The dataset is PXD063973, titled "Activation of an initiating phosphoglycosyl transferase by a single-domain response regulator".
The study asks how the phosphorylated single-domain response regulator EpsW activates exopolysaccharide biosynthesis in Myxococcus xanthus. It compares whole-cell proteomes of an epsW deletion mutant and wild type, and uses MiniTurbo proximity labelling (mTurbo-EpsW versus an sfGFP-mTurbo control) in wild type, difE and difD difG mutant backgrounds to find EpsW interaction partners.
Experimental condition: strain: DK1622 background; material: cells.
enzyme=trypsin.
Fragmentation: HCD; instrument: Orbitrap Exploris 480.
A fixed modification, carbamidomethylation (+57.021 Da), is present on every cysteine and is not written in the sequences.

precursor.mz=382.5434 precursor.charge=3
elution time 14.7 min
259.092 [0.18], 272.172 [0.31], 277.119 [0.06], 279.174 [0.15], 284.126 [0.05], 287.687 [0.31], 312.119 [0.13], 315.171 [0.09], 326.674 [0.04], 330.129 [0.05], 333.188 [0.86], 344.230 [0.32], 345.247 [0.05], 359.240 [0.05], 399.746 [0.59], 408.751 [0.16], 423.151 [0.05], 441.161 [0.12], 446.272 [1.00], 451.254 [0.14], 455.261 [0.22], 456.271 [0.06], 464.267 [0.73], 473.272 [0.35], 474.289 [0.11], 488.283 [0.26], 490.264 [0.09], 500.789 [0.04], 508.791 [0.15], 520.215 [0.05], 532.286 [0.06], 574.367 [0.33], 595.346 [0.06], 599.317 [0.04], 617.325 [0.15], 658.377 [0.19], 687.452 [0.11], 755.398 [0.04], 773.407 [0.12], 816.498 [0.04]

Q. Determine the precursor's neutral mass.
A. A neutral mass of 1144.608 Da follows from (m/z − 1.00728) × 3.

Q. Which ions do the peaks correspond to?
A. 333.19 -> y3 +SAR; 446.27 -> y4 +L; 574.37 -> y5 +K; 287.69 -> y5 2+; 687.45 -> y6 +L; 344.23 -> y6 2+; 816.50 -> y7 +E; 408.75 -> y7 2+; 473.27 -> y8 2+ +E; 508.79 -> y9 2+ +A; 330.13 -> b3 +EAE; 279.17 -> y5-NH3 2+; 399.75 -> y7-H2O 2+; 464.27 -> y8-H2O 2+; 312.12 -> b3-H2O; 441.16 -> b4-H2O; 259.09 -> internal EE

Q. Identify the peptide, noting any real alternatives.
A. EAEELKLSAR, near certain
Probable second peptide in the scan: FVKDPSEVVK/3 at m/z 383.22, with 345.25 -> y3; 474.29 -> y4; 490.26 -> b4; 658.38 -> y6; 773.41 -> y7